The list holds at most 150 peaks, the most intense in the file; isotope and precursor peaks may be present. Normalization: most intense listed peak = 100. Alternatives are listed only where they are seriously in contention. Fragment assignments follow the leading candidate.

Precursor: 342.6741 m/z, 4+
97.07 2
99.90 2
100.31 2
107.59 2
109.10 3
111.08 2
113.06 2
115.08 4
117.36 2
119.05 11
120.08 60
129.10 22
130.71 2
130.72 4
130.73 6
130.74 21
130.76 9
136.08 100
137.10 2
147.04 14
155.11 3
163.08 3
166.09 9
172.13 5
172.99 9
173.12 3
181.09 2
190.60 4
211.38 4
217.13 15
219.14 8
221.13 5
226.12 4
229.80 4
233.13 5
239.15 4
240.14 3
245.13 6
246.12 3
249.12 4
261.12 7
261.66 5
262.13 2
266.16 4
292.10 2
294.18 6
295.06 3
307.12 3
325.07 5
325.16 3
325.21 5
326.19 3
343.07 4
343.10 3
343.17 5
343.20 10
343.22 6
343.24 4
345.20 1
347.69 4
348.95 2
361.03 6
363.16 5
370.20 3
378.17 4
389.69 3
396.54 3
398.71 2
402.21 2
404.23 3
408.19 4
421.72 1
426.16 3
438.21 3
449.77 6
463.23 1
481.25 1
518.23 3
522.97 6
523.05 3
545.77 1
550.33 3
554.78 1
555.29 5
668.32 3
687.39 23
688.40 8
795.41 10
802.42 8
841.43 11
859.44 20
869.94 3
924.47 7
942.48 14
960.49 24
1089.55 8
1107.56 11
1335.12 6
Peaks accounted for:
mz,ion
166.09,y1 +F
294.18,y2 +K
550.33,y4 +KQ
687.39,y5 +H
229.80,y5^3+
802.42,y6 +D
859.44,y7 +G
960.49,y8 +T
1107.56,y9 +F
402.21,y10^3+ +P
261.12,b2 +YP
408.19,b3 +F
404.23,y3-18
841.43,y7-18
942.48,y8-18
1089.55,y9-18
545.77,y9-17^2+
233.13,a2
217.13,internal PF-28
221.13,internal FT-28
245.13,internal PF
249.12,internal FT
266.16,internal HK
438.21,internal GDHK
518.23,internal PFTGD
120.08,immonium F
136.08,immonium Y
262.13,b2 iso1
688.40,y5 iso1
Leading candidate: YPFTGDHKQKF
Confidence: 99%
Competing matches: none
Elemental formula: C65H90N16O17
Calculated monoisotopic mass: 1366.6670 Da
Mass error: +0.2 ppm
Share of listed intensity explained: 54%
Bond coverage: 9 of 10
Protein match: ATP-citrate synthase (ACLY, P53396)
Location: 531-541
Protein's organism: Homo sapiens
Order not shown by the fragments: K8-Q9

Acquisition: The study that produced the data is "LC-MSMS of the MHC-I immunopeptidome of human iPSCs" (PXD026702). Sample: Homo sapiens. The peptides were analyzed without enzymatic digestion. Instrument of acquisition: Q Exactive HF.